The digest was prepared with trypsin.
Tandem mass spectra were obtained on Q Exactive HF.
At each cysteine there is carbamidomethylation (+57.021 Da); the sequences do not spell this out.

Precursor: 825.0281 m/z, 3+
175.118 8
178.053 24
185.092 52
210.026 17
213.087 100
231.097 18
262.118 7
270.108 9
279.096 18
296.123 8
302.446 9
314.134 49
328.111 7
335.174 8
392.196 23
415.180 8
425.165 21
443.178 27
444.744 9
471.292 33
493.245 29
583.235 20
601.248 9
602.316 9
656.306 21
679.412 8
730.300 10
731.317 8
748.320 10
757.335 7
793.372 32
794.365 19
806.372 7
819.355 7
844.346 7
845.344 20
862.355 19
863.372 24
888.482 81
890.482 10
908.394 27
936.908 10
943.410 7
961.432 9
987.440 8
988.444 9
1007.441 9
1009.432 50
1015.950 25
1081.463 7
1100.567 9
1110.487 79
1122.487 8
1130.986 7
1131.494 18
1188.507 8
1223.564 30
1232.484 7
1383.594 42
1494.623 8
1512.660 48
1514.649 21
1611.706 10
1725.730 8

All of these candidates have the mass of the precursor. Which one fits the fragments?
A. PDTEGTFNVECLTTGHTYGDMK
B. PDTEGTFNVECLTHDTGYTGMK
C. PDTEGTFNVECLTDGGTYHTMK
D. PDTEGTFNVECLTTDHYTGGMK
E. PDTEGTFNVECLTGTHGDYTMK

The answer is PDTEGTFNVECLTTDHYTGGMK, option D.

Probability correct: 99%
Annotated peaks: 335.17 y(3)+, 392.20 y(4)+, 493.25 y(5)+, 656.31 y(6)+, 793.37 y(7)+, 908.39 y(8)+, 1009.43 y(9)+, 1110.49 y(10)+, 1223.56 y(11)+, 1383.59 y(12)+, 1512.66 y(13)+, 1611.71 y(14)+, 806.37 y(14)++, 1725.73 y(15)+, 863.37 y(15)++, 936.91 y(16)++, 987.44 y(17)++, 1015.95 y(18)++, 1130.99 y(20)++, 1188.51 y(21)++, 213.09 b(2)+, 314.13 b(3)+, 443.18 b(4)+, 601.25 b(6)+, 748.32 b(7)+, 862.36 b(8)+, 961.43 b(9)+, 1494.62 y(13)-H2O+, 1007.44 y(18)-NH3++, 1122.49 y(20)-NH3++, 296.12 b(3)-H2O+, 425.17 b(4)-H2O+, 583.24 b(6)-H2O+, 730.30 b(7)-H2O+, 844.35 b(8)-H2O+, 845.34 b(8)-NH3+, 943.41 b(9)-H2O+, 1232.48 b(11)-H2O+, 185.09 a(2)+, 415.18 a(4)+, 819.36 prec-NH3+++, 231.10 int. TE, 262.12 int. FN, 1131.49 y(20)++ iso1